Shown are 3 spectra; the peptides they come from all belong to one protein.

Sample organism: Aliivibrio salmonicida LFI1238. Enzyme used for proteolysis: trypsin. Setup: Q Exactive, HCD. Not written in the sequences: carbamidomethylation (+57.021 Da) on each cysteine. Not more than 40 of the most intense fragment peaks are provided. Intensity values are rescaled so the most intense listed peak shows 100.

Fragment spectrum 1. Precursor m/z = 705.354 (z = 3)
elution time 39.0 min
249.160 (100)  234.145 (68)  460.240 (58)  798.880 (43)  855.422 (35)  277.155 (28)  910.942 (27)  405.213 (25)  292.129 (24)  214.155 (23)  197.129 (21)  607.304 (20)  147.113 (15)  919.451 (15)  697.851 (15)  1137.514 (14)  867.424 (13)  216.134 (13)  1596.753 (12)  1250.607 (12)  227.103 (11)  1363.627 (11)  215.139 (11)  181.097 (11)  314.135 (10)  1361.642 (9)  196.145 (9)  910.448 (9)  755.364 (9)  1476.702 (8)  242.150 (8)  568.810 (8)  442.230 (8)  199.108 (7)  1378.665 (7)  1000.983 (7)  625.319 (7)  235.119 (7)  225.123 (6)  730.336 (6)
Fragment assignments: 147.113 is y1 | 199.108 is internal PE-CO | 214.155 is internal QI-CO | 216.134 is y2-H2O | 227.103 is internal PE | 234.145 is y2 | 242.150 is internal QI | 249.160 is a2 | 277.155 is b2 | 292.129 is internal YQ | 314.135 is internal PES | 405.213 is b3 | 442.230 is y4-H2O | 460.240 is y4 | 568.810 is y9²⁺ | 607.304 is y5 | 697.851 is y11²⁺ | 755.364 is y12²⁺ | 798.880 is y13²⁺ | 855.422 is y14²⁺ | 867.424 is y7 | 910.448 is y15-H2O²⁺ | 910.942 is y15-NH3²⁺ | 919.451 is y15²⁺ | 1000.983 is y16²⁺ | 1596.753 is y13
Best match: LYQISDEELRPYFPESK (confident, 99%)

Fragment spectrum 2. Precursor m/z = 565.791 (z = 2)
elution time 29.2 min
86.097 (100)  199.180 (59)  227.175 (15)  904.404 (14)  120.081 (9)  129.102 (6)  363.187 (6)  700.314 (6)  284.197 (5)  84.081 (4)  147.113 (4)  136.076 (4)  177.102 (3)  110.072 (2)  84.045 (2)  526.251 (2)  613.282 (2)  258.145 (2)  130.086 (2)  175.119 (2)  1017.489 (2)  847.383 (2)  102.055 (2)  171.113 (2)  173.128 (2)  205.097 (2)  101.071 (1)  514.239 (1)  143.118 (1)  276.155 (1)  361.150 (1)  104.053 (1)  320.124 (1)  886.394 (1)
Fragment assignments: 84.045 is imm E-H2O | 84.081 is imm K-NH3 | 86.097 is imm L/I | 102.055 is imm E | 120.081 is imm F | 129.102 is y1-H2O | 130.086 is y1-NH3 | 136.076 is imm Y | 143.118 is internal LG-CO | 147.113 is y1 | 171.113 is internal LG | 177.102 is internal GF-CO | 199.180 is a2 | 205.097 is internal GF | 227.175 is b2 | 258.145 is y2-H2O | 276.155 is y2 | 284.197 is b3 | 363.187 is y3 | 526.251 is y4 | 613.282 is y5 | 700.314 is y6 | 847.383 is y7 | 886.394 is y8-H2O | 904.404 is y8 | 1017.489 is y9
Best match: LLGFSSYSEK (confident, 99%)

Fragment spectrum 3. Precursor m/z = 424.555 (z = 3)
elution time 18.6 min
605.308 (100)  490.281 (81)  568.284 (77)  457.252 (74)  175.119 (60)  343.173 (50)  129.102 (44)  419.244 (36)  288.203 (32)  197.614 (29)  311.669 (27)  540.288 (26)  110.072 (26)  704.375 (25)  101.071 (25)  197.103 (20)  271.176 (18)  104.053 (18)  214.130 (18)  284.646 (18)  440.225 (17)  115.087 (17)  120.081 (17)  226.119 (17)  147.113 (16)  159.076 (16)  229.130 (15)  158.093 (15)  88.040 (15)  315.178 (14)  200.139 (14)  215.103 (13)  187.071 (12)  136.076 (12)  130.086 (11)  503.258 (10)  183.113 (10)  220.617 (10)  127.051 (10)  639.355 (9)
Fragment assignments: 88.040 is imm D | 101.071 is imm Q | 104.053 is imm M | 158.093 is y1-NH3 | 159.076 is internal DA-CO | 175.119 is y1 | 187.071 is internal DA | 197.103 is b2-NH3 | 214.130 is b2 | 215.103 is internal VD | 220.617 is b4²⁺ | 226.119 is internal PQ | 271.176 is y2-NH3 | 284.646 is b5²⁺ | 288.203 is y2 | 315.178 is a3 | 343.173 is b3 | 419.244 is y3 | 440.225 is b4 | 490.281 is y4 | 540.288 is a5 | 568.284 is b5 | 605.308 is y5 | 704.375 is y6
Best match: GREPQVDAMLR (confident, 99%)

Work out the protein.
oligopeptidase A (prlC, B6EP81).

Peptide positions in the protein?
LLGFSSYSEK (272-281), LYQISDEELRPYFPESK (345-361), GREPQVDAMLR (664-674).

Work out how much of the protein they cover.
Coverage by residue: 38 of 680 (6%).